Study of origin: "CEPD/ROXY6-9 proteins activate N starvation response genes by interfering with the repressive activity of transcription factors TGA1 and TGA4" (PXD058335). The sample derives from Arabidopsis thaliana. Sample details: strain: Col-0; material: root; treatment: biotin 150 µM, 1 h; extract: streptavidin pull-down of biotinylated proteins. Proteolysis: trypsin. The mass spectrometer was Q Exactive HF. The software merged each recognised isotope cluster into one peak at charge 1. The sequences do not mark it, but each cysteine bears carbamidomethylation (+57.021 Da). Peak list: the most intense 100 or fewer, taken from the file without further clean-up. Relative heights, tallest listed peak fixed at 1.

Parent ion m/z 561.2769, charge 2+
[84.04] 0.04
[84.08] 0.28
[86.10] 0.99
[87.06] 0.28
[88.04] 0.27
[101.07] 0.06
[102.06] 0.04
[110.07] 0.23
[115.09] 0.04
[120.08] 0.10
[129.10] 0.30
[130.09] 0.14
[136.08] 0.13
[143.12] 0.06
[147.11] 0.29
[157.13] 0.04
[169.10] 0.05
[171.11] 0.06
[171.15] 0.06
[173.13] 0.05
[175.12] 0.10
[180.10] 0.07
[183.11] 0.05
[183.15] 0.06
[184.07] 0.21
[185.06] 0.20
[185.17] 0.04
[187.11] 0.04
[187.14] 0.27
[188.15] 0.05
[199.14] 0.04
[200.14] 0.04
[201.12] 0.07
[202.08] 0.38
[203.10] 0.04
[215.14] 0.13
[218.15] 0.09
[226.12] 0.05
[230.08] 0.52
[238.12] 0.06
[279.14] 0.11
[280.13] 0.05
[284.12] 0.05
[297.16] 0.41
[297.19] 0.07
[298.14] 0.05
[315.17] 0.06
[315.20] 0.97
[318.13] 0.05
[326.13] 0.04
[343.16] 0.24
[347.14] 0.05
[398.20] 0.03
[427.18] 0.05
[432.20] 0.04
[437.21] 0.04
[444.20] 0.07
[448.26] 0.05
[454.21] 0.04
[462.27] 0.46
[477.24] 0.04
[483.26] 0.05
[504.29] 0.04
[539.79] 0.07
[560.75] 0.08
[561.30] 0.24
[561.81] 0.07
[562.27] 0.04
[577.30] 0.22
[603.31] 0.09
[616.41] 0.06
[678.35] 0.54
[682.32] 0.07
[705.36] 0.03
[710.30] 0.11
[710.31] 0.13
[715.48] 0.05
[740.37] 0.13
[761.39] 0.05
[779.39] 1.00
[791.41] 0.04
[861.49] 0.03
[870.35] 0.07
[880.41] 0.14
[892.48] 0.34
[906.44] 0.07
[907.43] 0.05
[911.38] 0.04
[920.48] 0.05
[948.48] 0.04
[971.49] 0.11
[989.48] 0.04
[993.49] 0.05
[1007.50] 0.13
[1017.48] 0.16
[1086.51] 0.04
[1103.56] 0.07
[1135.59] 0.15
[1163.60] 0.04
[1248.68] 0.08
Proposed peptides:
* NS[+27.9949]LTTDFPAK (prob. 40%)
* [+27.9949]-NSLTTDFPAK (prob. 5%)
The site of the modification is ambiguous.
Labelled peaks (best match): 84.08 imm(K-NH3); 86.10 imm(L/I); 87.06 a1; 88.04 imm(D); 120.08 imm(F); 129.10 y1-H2O; 130.09 y1-NH3; 147.11 y1; 169.10 internal PA; 187.14 internal LT-CO; 188.15 internal LT-CO iso1; 200.14 y2-H2O; 201.12 y2-NH3; 202.08 a2; 203.10 internal TT; 215.14 internal LT; 218.15 y2; 230.08 b2; 297.19 y3-H2O; 315.17 a3; 315.20 y3; 318.13 internal TTD; 326.13 b3-NH3; 343.16 b3; 427.18 b4-NH3; 462.27 y4; 577.30 y5; 678.35 y6; 779.39 y7; 892.48 y8; 1007.50 y9